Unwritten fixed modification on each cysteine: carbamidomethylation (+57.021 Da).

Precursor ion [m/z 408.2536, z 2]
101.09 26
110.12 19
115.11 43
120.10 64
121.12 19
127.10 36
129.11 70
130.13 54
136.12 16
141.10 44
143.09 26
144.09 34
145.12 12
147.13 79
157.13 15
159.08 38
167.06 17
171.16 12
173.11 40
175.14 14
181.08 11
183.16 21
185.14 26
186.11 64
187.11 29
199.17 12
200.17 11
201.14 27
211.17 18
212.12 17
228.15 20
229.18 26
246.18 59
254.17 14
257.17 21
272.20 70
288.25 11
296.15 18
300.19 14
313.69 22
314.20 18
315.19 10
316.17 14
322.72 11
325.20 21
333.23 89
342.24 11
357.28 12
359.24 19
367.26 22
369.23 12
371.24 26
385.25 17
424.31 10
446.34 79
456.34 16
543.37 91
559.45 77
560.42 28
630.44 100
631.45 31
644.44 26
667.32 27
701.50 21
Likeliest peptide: GGAALSIVK 0.99
Modifications: none; Elemental formula: C36H66N10O11; Theoretical neutral mass: 814.4913 Da; Error: +1.7 ppm; Share of listed intensity explained: 37%; Bond coverage: 7 of 8; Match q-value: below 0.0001; Protein: Signal recognition particle receptor FtsY (ftsY, A9A593); Residues: 260-268; Taxon: Nitrosopumilus maritimus; Neutral mass: 814.493 Da
Ions assigned:
115.11: b2
129.11: y1-H2O
147.13: y1
186.11: b3
228.15: y2-H2O
229.18: y2-NH3 or a4
246.18: y2
257.17: b4
359.24: y3
446.34: y4
559.45: y5
560.42: y5 isotope
630.44: y6
631.45: y6 isotope
701.50: y7

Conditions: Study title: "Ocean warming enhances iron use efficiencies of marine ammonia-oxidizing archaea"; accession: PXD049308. The sample was sourced from Nitrosopumilus maritimus SCM1. Mid-exponential cells; proteins extracted by modified bead-beating method, trypsin digested; LC-MS/MS on Dionex nanoLC coupled to Thermo Orbitrap Fusion. The digest was prepared with trypsin. Spectrometer: Orbitrap Fusion. Fragment m/z values are accurate only to about 0.5.